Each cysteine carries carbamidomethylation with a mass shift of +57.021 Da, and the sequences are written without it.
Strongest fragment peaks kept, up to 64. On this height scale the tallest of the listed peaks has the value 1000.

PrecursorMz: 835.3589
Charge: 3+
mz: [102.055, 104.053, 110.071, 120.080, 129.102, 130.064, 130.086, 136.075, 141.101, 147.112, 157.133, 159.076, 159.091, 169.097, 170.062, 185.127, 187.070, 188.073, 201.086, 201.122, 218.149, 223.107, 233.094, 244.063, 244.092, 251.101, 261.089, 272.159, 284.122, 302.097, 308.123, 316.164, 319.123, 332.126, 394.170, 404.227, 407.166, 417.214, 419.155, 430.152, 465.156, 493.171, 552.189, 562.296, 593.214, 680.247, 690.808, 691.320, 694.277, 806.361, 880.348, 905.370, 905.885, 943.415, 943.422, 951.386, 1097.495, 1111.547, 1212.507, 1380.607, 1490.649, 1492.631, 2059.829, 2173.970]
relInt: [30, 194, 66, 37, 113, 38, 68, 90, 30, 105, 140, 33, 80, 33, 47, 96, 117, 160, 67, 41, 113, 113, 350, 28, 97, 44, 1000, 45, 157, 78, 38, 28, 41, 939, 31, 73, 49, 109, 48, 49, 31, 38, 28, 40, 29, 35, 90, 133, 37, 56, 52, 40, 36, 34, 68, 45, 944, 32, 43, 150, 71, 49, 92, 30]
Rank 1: MEAISYGEDQPADPGHDESAWAK, probability 99%
Molecular formula: C107H154N28O40S
Calculated mass: 2503.0598 Da
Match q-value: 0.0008
Precursor neutral mass: 2503.055 Da
Stretches of unproven order: M1-E2, I4-Q10, P11-D13, P14-G15, D17-E18, S19-A20
Matched peaks: 102.06 is immonium E, 104.05 is immonium M, 110.07 is immonium H, 129.10 is y1-18, 130.09 is y1-17, 136.08 is immonium Y, 141.10 is internal PA-28, 147.11 is y1, 157.13 is internal AI-28, 159.08 is internal SA, 159.09 is immonium W, 169.10 is internal PA, 185.13 is internal AI, 187.07 is internal GE, 201.09 is internal EA, 201.12 is y2-17, 218.15 is y2, 223.11 is internal SY-28, 233.09 is a2, 244.09 is internal DQ, 251.10 is internal SY, 261.09 is b2, 272.16 is internal AIS, 284.12 is internal PAD, 302.10 is internal GED, 308.12 is internal SYG, 332.13 is b3, 404.23 is y3, 407.17 is internal DPGH, 430.15 is internal GEDQ, 465.16 is internal YGED, 562.30 is y5, 690.81 is y13^2, 806.36 is y7, 943.42 is y8, 1097.50 is y10, 1380.61 is y13, 1490.65 is y14-18

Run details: Protease: trypsin. What were the spectra measured on? Q Exactive. Peaks come from MaxQuant's processed lists, in which most multiply charged fragments are given as 1+.